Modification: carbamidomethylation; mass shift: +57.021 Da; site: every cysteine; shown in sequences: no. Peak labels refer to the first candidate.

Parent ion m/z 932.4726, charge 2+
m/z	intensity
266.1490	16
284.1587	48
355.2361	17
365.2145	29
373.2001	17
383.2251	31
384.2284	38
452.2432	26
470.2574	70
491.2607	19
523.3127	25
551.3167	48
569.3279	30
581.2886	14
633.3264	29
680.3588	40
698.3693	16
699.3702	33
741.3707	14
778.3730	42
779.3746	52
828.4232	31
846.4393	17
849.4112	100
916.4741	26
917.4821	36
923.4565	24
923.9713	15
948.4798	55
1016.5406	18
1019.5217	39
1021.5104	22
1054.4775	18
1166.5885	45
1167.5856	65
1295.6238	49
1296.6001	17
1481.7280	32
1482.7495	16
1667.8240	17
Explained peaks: 266.1490 b3-H2O, 284.1587 b3, 365.2145 b4-H2O, 383.2251 b4, 452.2432 b5-H2O, 470.2574 b5, 491.2607 y4, 551.3167 b6-H2O, 569.3279 b6, 680.3588 b7-H2O, 698.3693 b7, 741.3707 y14 2+, 778.3730 y7, 849.4112 y8, 916.4741 b9, 923.9713 precursor-NH3 2+, 948.4798 y9, 1019.5217 y10, 1166.5885 y11, 1167.5856 y11 isotope, 1295.6238 y12, 1481.7280 y14, 1667.8240 y16
Match: PVSVSVEFAVAATDCIAK (confidence 0.99)
Mods: only the fixed ones; Calculated monoisotopic mass: 1862.9448 Da; Mass error: -7.6 ppm; Explained intensity: 67%; Bonds covered: 11 of 17; From protein: Alpha-2-HS-glycoprotein (AHSG, P12763); Protein positions: 194-211; Peptide ends: one end was not made by the enzyme; Order taken from the database: P1-V2, A12-D14, C15-K18

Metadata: Origin (species): Mus musculus. The study asks how macrophage metabolism and proteome are reprogrammed in two mouse models of beta-globin disorders: Berkeley sickle cell mice (Berk-ss) and beta-thalassemia mice (Hbbth3/+). Both are compared with background C57BL6/J mice. Spleen macrophages, liver macrophages and peripheral blood mononuclear cells were profiled by metabolomics and proteomics. Conditions of this sample: material: spleen macrophages; health: beta-thalassemia; genotype: Hbbth3/+ (heterozygous beta1/beta2 globin deletion). Digestion protease: trypsin. The mass spectrometer used for acquisition was timsTOF Pro 2.